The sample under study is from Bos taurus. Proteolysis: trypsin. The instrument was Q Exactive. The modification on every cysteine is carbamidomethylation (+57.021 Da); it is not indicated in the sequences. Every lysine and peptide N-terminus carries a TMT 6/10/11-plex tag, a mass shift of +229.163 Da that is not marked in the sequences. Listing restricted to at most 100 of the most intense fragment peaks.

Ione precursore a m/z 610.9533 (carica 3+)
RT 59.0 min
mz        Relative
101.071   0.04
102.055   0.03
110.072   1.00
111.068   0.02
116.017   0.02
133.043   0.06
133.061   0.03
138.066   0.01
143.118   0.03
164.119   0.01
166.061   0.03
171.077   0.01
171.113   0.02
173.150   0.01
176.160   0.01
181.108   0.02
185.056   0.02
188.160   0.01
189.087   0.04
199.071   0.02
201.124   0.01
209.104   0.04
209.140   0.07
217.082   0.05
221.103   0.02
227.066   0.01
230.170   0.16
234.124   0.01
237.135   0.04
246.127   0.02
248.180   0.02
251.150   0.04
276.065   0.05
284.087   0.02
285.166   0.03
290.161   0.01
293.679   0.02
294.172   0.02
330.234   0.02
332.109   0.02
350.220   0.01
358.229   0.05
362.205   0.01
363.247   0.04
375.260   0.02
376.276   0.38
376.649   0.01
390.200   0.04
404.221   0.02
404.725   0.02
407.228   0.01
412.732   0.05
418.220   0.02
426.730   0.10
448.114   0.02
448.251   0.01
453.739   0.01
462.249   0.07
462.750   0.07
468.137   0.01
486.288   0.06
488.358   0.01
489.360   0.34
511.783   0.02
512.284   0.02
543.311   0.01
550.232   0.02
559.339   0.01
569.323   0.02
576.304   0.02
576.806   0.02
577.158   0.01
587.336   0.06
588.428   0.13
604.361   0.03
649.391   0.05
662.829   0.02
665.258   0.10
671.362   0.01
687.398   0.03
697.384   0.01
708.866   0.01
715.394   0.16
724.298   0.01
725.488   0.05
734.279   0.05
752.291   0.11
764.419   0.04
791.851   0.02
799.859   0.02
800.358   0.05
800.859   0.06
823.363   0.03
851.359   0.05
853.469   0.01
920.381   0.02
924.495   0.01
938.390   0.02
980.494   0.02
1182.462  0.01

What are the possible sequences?
CCDSVSEDCIK 0.99

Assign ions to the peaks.
* 376.276 = y1
* 489.360 = y2
* 649.391 = y3
* 764.419 = y4
* 980.494 = y6
* 390.200 = b1
* 550.232 = b2
* 665.258 = b3
* 752.291 = b4
* 851.359 = b5
* 938.390 = b6
* 1182.462 = b8
* 734.279 = b4-H2O
* 920.381 = b6-H2O
* 362.205 = a1
* 724.298 = a4
* 823.363 = a5
* 332.109 = int(SED)
* 102.055 = Imm-E
* 133.043 = Imm-C(cam)
* 230.170 = intact tag
Apparently also in the isolation window: QQTQHAVEGDCDIHVLK/4 at m/z 609.82, with b2 486.288, b3 587.336, y3 588.428, b4 715.394, y4 725.488